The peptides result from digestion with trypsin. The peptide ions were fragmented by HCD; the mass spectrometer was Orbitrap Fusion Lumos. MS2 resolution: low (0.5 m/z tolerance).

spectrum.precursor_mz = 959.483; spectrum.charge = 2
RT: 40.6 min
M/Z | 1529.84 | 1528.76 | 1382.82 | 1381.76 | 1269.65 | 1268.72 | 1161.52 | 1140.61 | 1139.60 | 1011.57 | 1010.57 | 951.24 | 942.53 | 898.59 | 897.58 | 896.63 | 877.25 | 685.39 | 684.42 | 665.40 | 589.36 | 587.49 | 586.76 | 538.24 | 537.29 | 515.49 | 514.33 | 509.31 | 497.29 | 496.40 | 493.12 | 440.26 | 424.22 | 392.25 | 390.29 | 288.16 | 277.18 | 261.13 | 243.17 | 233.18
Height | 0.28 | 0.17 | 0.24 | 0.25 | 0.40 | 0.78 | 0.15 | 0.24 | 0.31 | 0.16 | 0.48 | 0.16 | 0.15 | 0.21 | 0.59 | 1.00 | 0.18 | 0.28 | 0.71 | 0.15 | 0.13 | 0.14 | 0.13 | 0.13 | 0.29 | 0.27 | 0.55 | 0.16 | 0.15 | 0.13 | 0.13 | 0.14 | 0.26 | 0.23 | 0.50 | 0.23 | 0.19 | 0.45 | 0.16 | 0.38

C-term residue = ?
R (arginine).

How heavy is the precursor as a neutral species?
It comes to 1916.951 Da, via (m/z − 1.00728) × 2.

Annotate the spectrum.
- 288.16: y2+
- 514.33: y4+
- 684.42: y6+
- 896.63: y8+
- 1010.57: y9+
- 1139.60: y10+
- 1268.72: y11+
- 1381.76: y12+
- 1528.76: y13+
- 261.13: b2+
- 390.29: b3+
- 537.29: b4+
- 496.40: y4-H2O+
- 497.29: y4-NH3+
- 243.17: b2-H2O+
- 233.18: a2+
- 509.31: a4+
- 538.24: b4+ isotope
- 685.39: y6+ isotope
- 897.58: y8+ isotope
- 1011.57: y9+ isotope
- 1140.61: y10+ isotope
- 1269.65: y11+ isotope
- 1382.82: y12+ isotope

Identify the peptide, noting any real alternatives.
IFEFIEENPDGLPEIR
Estimated confidence: very strong, 99%